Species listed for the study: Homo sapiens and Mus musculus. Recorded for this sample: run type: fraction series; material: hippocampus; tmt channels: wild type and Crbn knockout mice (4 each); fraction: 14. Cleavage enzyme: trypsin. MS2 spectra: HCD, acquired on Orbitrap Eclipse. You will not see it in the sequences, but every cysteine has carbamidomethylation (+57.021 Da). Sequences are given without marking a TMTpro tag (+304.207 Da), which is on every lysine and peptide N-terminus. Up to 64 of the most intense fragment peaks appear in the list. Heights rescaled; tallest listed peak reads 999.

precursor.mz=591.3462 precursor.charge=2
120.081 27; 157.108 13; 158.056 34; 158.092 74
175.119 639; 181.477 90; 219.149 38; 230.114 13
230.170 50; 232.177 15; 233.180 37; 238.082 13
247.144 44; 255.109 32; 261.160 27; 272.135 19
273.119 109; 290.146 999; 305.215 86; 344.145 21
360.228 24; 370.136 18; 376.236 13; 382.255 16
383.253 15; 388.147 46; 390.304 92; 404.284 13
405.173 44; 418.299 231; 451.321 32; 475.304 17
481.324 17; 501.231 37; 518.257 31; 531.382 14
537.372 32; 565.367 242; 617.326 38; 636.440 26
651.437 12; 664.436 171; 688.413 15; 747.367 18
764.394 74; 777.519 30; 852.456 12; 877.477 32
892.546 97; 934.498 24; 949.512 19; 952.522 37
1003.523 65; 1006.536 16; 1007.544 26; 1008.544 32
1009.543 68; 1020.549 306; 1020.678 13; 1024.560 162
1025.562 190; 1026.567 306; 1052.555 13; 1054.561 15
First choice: LFVLDDR, high
Modifications: only the fixed ones
Chemical formula: C48[13C]7H89N11[15N]2O15
Precursor mass error: +0.2 ppm
Backbone bonds with an ion: 6 of 6
Measured neutral mass: 1180.678 Da
Order not fixed by the main ion series: none
Fragment matches:
120.08: immonium F
157.11: y1-H2O
158.09: y1-NH3
175.12: y1
219.15: internal-FV-CO
247.14: internal-FV
272.14: y2-H2O
273.12: y2-NH3
290.15: y2
305.22: tag ion
344.15: internal-LDD
360.23: internal-FVL
388.15: y3-NH3
390.30: a1
405.17: y3
418.30: b1
501.23: y4-NH3
518.26: y4
537.37: a2
565.37: b2
617.33: y5
636.44: a3
664.44: b3
747.37: y6-NH3
764.39: y6
777.52: b4
892.55: b5